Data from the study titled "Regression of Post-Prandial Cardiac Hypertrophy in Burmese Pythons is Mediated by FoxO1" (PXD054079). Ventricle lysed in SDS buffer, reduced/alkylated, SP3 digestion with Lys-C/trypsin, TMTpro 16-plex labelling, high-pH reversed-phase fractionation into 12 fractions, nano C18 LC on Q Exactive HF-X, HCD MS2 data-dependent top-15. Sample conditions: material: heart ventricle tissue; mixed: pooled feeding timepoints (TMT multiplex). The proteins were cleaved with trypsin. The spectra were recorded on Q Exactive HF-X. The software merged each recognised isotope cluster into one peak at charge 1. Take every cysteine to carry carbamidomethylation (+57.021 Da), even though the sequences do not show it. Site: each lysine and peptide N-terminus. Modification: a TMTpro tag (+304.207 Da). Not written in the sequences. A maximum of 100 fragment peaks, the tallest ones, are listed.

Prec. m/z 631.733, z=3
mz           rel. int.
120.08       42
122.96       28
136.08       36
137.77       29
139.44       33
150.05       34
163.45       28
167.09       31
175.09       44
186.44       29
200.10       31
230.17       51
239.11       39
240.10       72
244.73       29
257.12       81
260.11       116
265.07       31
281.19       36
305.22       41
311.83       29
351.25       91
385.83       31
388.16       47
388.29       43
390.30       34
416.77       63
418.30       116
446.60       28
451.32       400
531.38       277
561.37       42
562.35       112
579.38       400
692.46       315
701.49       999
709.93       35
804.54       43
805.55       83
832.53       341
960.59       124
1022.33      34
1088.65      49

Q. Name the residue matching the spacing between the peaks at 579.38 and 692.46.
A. The observed gap, 113.08, agrees with the residue mass of leucine or isoleucine (L/I), 113.08.

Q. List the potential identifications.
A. LLVAMQQLLQK
How sure: 99%

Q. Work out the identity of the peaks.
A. 701.49 b4, 451.32 y1, 579.38 y2, 832.53 b5, 692.46 y3, 531.38 b2, 960.59 b6, 260.11 internal MQ, 418.30 b1, 562.35 y2-NH3, 805.55 y4, 257.12 internal QQ, 1088.65 b7, 388.16 internal MQQ, 804.54 a5, 561.37 y2-H2O, 305.22 whole tag, 390.30 a1

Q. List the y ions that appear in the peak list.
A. y1, y2, y3 and y4.

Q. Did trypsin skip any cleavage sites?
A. Count: 0.